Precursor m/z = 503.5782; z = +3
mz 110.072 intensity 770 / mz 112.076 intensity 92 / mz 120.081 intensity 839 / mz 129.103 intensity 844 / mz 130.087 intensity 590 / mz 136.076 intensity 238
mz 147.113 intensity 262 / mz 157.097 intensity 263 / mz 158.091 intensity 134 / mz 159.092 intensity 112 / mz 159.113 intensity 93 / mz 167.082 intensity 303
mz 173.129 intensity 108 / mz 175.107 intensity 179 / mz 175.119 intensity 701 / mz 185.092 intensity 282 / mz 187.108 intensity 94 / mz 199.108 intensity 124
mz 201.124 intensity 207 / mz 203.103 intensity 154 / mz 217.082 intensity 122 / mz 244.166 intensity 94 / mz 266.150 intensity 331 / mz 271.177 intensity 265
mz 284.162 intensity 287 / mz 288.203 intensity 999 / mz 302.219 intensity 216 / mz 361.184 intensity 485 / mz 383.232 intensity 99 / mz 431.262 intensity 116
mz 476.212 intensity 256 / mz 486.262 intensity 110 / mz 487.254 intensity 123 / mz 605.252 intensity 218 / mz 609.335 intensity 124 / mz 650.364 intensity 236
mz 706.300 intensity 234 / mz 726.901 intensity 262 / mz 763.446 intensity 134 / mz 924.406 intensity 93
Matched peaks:
mz,ion
175.119,y1 +R
361.184,y3 +GE
476.212,y4 +D
605.252,y5 +E
706.300,y6 +T
924.406,y8 +AF
203.103,b2 +TT
486.262,b5 +PSV
158.091,y1-NH3
185.092,b2-H2O
175.107,a2
266.150,internal PSV-H2O
284.162,internal PSV
383.232,internal PSVV
120.081,F immonium
Best match: TTPSVVAFTEDGER
Conf.: 0.99
Runners-up: none in contention
Modifications: none; Chemical formula: C64H101N17O25; Calculated mass: 1507.7155 Da; Protein: Iron-sulfur cluster biogenesis chaperone, mitochondrial (hsp70-5, Q7RVX2); Location: 78-91; Protein's organism: Neurospora crassa; Neutral mass: 1507.713 Da; Residues whose order the peaks leave open: P3-V5, A7-F8, G12-E13

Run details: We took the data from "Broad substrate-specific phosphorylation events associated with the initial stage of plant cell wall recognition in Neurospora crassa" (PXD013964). Organism: Neurospora crassa. Sample details: strain: FGSC 2489; genotype: wild type; medium: Vogel's salts, pre-grown on 2% sucrose; treatment: D-galacturonic acid + L-rhamnose; dose: 1 mM each; time: 2 minute. Cleaved with trypsin. MS/MS acquired on Q Exactive.